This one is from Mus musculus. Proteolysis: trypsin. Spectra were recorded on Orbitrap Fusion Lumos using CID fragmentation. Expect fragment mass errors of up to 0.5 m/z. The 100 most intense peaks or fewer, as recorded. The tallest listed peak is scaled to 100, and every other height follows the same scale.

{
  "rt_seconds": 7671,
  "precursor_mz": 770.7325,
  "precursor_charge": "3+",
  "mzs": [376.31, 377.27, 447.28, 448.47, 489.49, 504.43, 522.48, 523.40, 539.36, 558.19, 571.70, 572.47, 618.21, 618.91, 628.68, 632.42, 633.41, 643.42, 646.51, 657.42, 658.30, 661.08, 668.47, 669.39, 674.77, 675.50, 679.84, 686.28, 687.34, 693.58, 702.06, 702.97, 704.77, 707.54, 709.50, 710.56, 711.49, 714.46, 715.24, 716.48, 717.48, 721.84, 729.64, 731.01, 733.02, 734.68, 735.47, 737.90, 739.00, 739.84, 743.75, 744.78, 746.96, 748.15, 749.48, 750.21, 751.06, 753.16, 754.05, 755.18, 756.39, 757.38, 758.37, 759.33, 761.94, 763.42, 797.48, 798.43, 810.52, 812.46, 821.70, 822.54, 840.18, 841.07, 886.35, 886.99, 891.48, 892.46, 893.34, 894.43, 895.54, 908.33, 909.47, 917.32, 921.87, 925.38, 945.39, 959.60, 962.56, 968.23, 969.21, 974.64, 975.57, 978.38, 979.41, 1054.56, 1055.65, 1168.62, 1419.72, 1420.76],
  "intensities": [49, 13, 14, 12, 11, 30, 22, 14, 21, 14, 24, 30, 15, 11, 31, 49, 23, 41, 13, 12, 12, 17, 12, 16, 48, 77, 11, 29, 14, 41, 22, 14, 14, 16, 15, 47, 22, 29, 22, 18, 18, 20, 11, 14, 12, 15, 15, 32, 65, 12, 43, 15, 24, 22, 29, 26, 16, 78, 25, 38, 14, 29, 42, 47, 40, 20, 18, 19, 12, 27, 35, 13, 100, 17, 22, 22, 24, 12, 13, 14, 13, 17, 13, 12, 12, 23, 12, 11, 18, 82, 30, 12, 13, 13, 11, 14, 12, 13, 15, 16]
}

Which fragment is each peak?
y1 376.31
y2 504.43
y3 632.42
y4 763.42
y5 891.48
y6 962.56
b3 558.19
b5 686.28
b7 978.38
b10^2 674.77
b11 1419.72
b11^2 710.56
b13^2 840.18
b15^2 968.23
b5-H2O 668.47
b5-NH3 669.39
y1 isotope 377.27
y3 isotope 633.41
b5 isotope 687.34
y5 isotope 892.46
b11 isotope 1420.76

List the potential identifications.
[+229.1629]-EQAGAYEEQLAQMQQK[+229.1629], probability 99%

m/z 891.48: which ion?
That peak, m/z 891.48, is y5: the last 5 residues (QMQQK), charge 1+.

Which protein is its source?
Golgin subfamily A member 4 (Golga4, Q91VW5), residues 832 to 847.

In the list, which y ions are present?
y1, y2, y3, y4, y5 and y6.

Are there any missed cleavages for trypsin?
No missed cleavages.